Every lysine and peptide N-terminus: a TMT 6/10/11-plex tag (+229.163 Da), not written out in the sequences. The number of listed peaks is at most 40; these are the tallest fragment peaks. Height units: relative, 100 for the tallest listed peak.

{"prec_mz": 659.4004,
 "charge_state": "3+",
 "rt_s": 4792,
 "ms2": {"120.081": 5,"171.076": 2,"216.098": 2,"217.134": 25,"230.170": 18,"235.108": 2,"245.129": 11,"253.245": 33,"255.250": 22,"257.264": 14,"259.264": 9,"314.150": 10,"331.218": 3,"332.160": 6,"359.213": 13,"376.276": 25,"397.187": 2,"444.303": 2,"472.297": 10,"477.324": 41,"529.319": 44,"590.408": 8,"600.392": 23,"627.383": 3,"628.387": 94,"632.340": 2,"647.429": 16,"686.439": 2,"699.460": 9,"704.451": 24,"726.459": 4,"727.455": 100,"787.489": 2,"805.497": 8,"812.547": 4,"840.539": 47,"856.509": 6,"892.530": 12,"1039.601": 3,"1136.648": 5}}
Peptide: ELGVVLPFSTGGLTK
Estimated confidence: 99%
Modified residues: only the fixed ones; Error: +1.7 ppm; Share of listed intensity explained: 85%; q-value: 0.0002; Source protein: Serpin domain-containing protein (KIW84_051541, A0A9D4WMC9); Species: Pisum sativum
What each peak is: 376.276 [y1]; 477.324 [y2]; 590.408 [y3]; 647.429 [y4]; 704.451 [y5]; 805.497 [y6]; 892.530 [y7]; 1039.601 [y8]; 1136.648 [y9]; 359.213 [b1]; 472.297 [b2]; 529.319 [b3]; 628.387 [b4]; 727.455 [b5]; 840.539 [b6]; 686.439 [y5-H2O]; 787.489 [y6-H2O]; 331.218 [a1]; 444.303 [a2]; 600.392 [a4]; 699.460 [a5]; 812.547 [a6]; 216.098 [int(TGG)]; 217.134 [int(PF-CO)]; 235.108 [int(FS)]; 245.129 [int(PF)]; 314.150 [int(PFS-H2O)]; 332.160 [int(PFS)]; 120.081 [imm. F]; 230.170 [whole tag]

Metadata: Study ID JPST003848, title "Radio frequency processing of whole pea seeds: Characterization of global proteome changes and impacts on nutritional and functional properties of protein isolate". Sample: Lathyrus oleraceus subsp. oleraceus. The enzyme used for digestion was trypsin. What were the spectra measured on? Q Exactive.